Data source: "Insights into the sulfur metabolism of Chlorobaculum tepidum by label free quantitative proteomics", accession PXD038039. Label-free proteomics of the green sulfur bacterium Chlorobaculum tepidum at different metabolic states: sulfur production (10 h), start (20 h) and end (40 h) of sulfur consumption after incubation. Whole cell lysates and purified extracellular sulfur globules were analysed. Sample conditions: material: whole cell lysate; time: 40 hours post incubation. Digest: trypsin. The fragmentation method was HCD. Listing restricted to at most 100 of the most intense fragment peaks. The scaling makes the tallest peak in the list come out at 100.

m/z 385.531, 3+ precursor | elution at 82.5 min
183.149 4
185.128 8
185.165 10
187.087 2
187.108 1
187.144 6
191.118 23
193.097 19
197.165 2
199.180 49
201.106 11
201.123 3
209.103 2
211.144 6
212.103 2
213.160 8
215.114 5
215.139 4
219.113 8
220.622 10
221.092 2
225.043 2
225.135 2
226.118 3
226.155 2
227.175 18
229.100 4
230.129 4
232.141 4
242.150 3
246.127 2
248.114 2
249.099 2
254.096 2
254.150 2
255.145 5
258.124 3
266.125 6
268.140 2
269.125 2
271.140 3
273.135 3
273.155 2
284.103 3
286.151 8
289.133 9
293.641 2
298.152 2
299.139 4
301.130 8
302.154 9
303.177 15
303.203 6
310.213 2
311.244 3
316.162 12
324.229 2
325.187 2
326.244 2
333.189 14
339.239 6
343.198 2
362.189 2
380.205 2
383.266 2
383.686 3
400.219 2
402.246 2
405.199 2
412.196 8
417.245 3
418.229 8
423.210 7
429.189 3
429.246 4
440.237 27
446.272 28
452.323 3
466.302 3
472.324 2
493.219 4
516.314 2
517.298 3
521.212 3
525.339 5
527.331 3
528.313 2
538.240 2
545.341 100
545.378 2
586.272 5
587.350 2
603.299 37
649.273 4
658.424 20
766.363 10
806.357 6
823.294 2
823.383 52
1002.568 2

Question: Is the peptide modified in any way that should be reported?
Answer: No, there is none to report.

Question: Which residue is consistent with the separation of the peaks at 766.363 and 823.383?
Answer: Delta = 57.020; match: glycine (G) (residue mass 57.021).

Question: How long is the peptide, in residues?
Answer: A total of 9 residues.

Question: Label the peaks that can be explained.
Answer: a2 191.118, b2 219.113, y3++ 220.622, AIG internal 242.150, y2-NH3 286.151, y4-NH3++ 293.641, y4++ 302.154, y2 303.177, y5++ 383.686, y6++ 412.196, y3-NH3 423.210, YHQ internal 429.189, y3 440.237, GYYH internal 521.212, y4-NH3 586.272, y4 603.299, y5 766.363, y6-NH3 806.357, y6 823.383

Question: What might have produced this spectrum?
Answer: FAIGYYHQR
Estimated probability: 99%

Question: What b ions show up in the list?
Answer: b2.

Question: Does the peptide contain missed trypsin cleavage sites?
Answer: No, none.

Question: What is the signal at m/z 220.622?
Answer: What appears at m/z 220.622 is y3++, namely the last 3 residues (HQR), charge 2+.